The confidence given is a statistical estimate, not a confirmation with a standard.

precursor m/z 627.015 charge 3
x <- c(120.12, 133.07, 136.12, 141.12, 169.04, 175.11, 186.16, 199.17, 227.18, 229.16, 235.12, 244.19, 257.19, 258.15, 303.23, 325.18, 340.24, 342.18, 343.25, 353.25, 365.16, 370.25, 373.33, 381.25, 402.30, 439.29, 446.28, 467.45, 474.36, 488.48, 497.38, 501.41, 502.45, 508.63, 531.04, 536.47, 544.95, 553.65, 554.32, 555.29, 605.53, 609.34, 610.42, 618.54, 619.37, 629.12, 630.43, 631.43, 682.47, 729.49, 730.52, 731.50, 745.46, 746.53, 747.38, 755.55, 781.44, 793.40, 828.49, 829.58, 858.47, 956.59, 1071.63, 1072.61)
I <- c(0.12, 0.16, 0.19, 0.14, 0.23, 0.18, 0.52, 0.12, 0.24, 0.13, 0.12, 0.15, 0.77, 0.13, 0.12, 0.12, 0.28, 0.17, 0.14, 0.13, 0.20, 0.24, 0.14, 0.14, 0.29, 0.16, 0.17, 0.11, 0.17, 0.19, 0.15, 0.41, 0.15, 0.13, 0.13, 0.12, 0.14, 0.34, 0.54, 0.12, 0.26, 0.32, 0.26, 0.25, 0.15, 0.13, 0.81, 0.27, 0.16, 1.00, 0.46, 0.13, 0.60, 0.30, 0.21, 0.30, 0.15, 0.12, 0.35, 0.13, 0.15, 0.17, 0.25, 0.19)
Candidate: GQALPELVDQVVEVVQR 99%
PTMs: none
Elemental formula: C82H139N23O27
Calculated monoisotopic mass: 1878.0211 Da
Explained intensity: 47%
Cleavages seen: 13 of 16
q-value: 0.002
Measured neutral mass: 1878.023 Da
Specificity: one end was not made by the enzyme
Explained peaks: 175.11 [y_1 +R]; 303.23 [y_2 +Q]; 402.30 [y_3 +V]; 501.41 [y_4 +V]; 630.43 [y_5 +E]; 729.49 [y_6 +V]; 828.49 [y_7 +V]; 956.59 [y_8 +Q]; 1071.63 [y_9 +D]; 536.47 [y_9++]; 755.55 [y_13++]; 186.16 [b_2 +GQ]; 257.19 [b_3 +A]; 370.25 [b_4 +L]; 467.45 [b_5 +P]; 353.25 [b_4-NH3]; 229.16 [a_3]; 439.29 [a_5]; 502.45 [y_4 isotope]; 631.43 [y_5 isotope]; 730.52 [y_6 isotope]; 829.58 [y_7 isotope]; 1072.61 [y_9 isotope]

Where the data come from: Enzyme: trypsin. Instrument = Orbitrap Fusion; fragmentation = HCD. Low-resolution MS/MS; allow 0.5 m/z on fragment masses.